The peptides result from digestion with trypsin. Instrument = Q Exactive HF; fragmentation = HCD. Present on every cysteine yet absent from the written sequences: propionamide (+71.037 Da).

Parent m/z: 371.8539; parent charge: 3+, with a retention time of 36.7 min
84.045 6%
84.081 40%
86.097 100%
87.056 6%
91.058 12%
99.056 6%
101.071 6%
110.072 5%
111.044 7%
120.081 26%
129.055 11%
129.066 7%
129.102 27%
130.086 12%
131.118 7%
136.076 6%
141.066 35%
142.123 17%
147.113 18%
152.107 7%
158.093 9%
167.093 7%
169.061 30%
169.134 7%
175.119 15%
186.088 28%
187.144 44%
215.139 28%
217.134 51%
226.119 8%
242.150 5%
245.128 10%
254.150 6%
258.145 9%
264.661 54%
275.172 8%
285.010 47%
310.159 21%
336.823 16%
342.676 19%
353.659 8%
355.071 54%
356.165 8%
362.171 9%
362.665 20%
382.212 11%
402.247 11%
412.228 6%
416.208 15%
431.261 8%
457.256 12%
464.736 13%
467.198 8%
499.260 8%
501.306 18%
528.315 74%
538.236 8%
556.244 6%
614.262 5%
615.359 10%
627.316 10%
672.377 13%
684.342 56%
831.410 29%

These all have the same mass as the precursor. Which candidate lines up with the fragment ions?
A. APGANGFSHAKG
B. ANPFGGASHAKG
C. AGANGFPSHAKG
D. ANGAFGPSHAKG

(B)
Count of matched b and y ions: 4 for A, 10 for B, 4 for C and 5 for D.

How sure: 99%
Peaks accounted for:
imm(K-NH3)	84.08
imm(N)	87.06
imm(H)	110.07
imm(F)	120.08
a2	158.09
b2-NH3	169.06
b2	186.09
y3-NH3	258.15
y3	275.17
y10^3+	310.16
y8^2+	342.68
y4	412.23
y9^2+	416.21
y10^2+	464.74
y5	499.26
y7	627.32
y8	684.34
y9	831.41